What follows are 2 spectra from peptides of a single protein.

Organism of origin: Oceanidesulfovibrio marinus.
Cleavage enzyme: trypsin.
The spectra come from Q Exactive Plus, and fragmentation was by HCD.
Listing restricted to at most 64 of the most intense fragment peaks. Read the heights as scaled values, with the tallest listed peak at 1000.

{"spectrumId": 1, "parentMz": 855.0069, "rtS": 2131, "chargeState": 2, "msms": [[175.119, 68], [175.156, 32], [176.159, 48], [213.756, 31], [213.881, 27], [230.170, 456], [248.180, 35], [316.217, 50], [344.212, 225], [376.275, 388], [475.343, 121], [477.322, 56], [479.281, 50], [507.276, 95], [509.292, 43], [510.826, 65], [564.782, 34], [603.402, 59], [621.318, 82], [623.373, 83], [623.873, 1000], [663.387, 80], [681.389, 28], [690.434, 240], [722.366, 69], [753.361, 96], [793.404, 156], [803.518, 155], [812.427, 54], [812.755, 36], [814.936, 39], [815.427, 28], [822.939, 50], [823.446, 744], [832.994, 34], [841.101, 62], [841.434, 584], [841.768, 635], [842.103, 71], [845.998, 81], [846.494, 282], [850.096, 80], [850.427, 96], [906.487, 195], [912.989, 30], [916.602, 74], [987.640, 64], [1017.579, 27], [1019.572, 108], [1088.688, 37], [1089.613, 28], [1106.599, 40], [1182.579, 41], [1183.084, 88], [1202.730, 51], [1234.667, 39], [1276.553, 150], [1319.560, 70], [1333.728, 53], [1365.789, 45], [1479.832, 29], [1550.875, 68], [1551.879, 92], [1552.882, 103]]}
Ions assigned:
m/z 376.275: y1 +K(+229.16)
m/z 475.343: y2 +V
m/z 603.402: y3 +Q
m/z 690.434: y4 +S
m/z 803.518: y5 +I
m/z 916.602: y6 +I
m/z 987.640: y7 +A
m/z 1088.688: y8 +T
m/z 1202.730: y9 +N
m/z 1365.789: y10 +Y
m/z 344.212: b1 +(+229.16)-N
m/z 507.276: b2 +Y
m/z 621.318: b3 +N
m/z 722.366: b4 +T
m/z 793.404: b5 +A
m/z 906.487: b6 +I
m/z 1019.572: b7 +I
m/z 1106.599: b8 +S
m/z 1234.667: b9 +Q
m/z 1333.728: b10 +V
m/z 316.217: a1
m/z 479.281: a2
m/z 845.998: prec-H2O++
m/z 846.494: prec-NH3++
m/z 230.170: tag ion
Likeliest peptide: (+229.16)-NYNTAIISQVK(+229.16) (99%)

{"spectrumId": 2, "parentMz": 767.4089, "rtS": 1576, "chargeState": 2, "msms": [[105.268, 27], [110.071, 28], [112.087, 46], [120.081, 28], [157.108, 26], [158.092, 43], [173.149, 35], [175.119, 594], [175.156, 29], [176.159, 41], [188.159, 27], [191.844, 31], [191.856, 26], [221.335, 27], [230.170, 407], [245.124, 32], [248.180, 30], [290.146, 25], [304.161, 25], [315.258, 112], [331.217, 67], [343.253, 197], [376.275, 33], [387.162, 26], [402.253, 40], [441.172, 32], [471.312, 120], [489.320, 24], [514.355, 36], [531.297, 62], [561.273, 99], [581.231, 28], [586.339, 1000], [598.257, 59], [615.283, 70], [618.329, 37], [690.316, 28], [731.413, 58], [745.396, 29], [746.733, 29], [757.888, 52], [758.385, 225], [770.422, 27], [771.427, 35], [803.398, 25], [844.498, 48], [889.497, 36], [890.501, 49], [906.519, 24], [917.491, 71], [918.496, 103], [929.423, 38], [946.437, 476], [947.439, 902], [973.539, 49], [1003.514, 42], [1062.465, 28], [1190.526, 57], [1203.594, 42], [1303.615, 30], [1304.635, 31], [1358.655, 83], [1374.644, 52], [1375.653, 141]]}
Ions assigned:
m/z 175.119: y1 +R
m/z 561.273: y6
m/z 690.316: y7 +E
m/z 803.398: y8 +L
m/z 1003.514: y10 +SL
m/z 1203.594: y12 +AE
m/z 331.217: b1 +(+229.16)-T
m/z 402.253: b2 +A
m/z 531.297: b3 +E
m/z 618.329: b4 +S
m/z 731.413: b5 +L
m/z 844.498: b6 +L
m/z 973.539: b7 +E
m/z 157.108: y1-H2O
m/z 158.092: y1-NH3
m/z 245.124: y2-NH3
m/z 112.087: R-NH3 immonium
m/z 230.170: tag ion
Likeliest peptide: (+229.16)-TAESLLEGNGASR (99%)
Apparently also in the isolation window: (+229.16)-LQDPSFPNNDR (2+, m/z 766.39): y2 290.146, b2 471.312, b3 586.339, y5 615.283, b5 770.422, b6 917.491, y8 946.437

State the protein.
Phosphoenolpyruvate synthase (DQK91_06945, A0A6P1ZK04).

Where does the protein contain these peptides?
NYNTAIISQVK (57-67), TAESLLEGNGASR (471-483).

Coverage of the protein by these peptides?
24/1201 residues (2%).